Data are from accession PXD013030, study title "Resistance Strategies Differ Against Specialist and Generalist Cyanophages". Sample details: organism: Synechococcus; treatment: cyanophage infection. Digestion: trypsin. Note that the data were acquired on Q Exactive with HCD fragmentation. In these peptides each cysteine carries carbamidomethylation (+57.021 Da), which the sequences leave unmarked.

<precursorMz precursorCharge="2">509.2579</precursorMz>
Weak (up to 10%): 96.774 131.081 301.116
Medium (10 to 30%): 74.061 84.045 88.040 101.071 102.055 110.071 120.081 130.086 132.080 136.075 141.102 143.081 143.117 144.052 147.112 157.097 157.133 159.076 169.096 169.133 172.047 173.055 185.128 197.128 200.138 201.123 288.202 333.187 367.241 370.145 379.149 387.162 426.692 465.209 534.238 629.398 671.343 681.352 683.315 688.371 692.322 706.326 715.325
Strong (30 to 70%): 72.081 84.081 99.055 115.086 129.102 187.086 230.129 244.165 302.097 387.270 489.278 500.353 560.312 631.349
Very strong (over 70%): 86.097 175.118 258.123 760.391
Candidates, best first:
1. AWEAAGVASR (99%)
Modifications: none
Formula: C44H68N14O14
Mass error: -2.6 ppm
Explained intensity: 34%
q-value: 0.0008
Observed mass: 1016.501 Da
Residues the ladder does not order: A1-W2, G6-V7, A8-S9
Peak annotations:
* 72.081 = Imm-V
* 84.045 = Imm-E-H2O
* 102.055 = Imm-E
* 175.118 = y1+
* 230.129 = a2+
* 258.123 = b2+
* 333.187 = y3+
* 387.162 = b3+
* 489.278 = y5+
* 560.312 = y6+
* 631.349 = y7+
* 760.391 = y8+